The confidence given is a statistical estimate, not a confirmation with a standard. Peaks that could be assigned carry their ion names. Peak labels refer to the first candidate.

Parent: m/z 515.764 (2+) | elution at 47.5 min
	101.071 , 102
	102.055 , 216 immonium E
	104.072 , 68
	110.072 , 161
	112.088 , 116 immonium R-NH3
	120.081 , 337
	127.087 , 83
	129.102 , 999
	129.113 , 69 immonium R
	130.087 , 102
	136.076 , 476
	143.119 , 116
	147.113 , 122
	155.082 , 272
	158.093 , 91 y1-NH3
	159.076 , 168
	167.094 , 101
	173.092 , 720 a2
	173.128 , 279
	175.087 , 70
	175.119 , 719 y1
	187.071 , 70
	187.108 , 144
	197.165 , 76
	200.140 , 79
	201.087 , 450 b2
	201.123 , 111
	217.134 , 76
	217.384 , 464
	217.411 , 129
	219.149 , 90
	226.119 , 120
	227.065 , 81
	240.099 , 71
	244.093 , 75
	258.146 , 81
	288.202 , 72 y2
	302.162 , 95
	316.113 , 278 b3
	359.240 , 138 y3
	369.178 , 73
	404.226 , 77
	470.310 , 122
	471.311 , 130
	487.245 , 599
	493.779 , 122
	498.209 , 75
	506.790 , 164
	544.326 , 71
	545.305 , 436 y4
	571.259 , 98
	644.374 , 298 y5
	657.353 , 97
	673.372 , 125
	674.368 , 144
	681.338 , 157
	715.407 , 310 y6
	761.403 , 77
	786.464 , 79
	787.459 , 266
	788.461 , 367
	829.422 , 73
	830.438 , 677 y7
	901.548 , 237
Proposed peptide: AEDAVE[Carbamidomethyl]AIR
P(correct): 0.90
Runners-up: none close
Molecular formula: C42H71N13O17

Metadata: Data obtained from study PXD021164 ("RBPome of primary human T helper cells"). The sample is from Homo sapiens. Recorded for this sample: material: CD4+ T helper cells (TH0 culture); treatment: UV crosslinking; extract: oligo-dT RNA interactome capture eluate, RNase treated. Peptides were produced with trypsin as the protease. These are HCD spectra acquired on Q Exactive HF.